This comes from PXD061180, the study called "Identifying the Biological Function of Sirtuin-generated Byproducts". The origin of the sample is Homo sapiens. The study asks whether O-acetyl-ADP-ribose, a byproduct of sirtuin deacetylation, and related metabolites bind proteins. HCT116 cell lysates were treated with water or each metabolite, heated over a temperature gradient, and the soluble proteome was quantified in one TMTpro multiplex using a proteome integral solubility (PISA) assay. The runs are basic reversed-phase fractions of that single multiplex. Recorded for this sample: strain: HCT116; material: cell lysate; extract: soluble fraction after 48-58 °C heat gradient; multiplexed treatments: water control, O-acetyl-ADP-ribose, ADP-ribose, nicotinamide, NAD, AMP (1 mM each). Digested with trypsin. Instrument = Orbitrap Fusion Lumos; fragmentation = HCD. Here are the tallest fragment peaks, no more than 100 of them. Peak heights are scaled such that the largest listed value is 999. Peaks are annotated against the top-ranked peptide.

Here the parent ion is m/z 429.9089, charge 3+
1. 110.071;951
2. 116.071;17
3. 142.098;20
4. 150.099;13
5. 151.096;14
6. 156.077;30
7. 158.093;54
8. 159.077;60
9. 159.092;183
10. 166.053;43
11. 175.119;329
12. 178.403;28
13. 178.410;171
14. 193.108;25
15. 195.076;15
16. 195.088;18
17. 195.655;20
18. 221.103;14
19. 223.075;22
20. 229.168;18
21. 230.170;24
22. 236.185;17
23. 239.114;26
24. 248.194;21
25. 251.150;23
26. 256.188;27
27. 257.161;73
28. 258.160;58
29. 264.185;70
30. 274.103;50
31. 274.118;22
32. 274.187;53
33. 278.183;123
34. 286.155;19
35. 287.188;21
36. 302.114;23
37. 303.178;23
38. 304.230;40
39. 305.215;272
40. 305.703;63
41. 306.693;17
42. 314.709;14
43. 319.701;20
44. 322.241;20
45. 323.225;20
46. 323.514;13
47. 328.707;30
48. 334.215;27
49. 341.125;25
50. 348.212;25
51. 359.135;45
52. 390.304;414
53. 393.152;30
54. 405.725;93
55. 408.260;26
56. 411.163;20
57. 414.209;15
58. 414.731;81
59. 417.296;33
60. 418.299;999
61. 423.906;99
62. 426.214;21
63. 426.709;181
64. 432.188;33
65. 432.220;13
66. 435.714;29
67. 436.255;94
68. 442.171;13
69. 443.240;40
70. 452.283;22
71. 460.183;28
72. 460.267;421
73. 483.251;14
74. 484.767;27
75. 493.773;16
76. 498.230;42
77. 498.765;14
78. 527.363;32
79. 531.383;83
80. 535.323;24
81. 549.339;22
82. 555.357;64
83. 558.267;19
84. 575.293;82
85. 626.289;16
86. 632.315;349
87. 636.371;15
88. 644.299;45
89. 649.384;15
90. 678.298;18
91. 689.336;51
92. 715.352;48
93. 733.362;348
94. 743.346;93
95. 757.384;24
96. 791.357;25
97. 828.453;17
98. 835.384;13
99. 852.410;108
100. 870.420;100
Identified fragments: y1 +R at 175.12; y2 +V at 274.19; y3 +W at 460.27; y4 +D at 575.29; y5 +G at 632.32; y6 +T at 733.36; y7 +H at 870.42; y7++ at 435.71; b1 +(tmtpro)-I at 418.30; b2 +H at 555.36; b2++ at 278.18; b3++ +T at 328.71; b5 +GD at 828.45; b5++ at 414.73; y1-NH3 at 158.09; y2-NH3 at 257.16; y3-NH3 at 443.24; y4-NH3 at 558.27; y6-H2O at 715.35; y7-H2O at 852.41; y7-H2O++ at 426.71; b3-H2O++ at 319.70; b4-H2O++ at 348.21; b5-H2O++ at 405.73; b6-H2O++ at 498.77; a1 at 390.30; a2 at 527.36; precursor-H2O+++ at 423.91; TG internal at 159.08; HT-H2O internal at 221.10; HT internal at 239.11; WV-CO internal at 258.16; TGD internal at 274.10; DW-CO internal at 274.12; WV internal at 286.16; DW internal at 302.11; GDW internal at 359.14; HTGD internal at 411.16; TGDW internal at 460.18; Imm-H at 110.07; Imm-W at 159.09; cleaved tag at 305.22
First choice: (tmtpro)-IHTGDWVR (secure)
Chemical formula: C52[13C]7H91N15[15N]2O15 | Calculated monoisotopic mass: 1286.7056 Da | Error: -0.6 ppm | Intensity explained: 77% | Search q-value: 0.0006 | Peptide ends: one end was not made by the enzyme | Residues the ladder does not order: none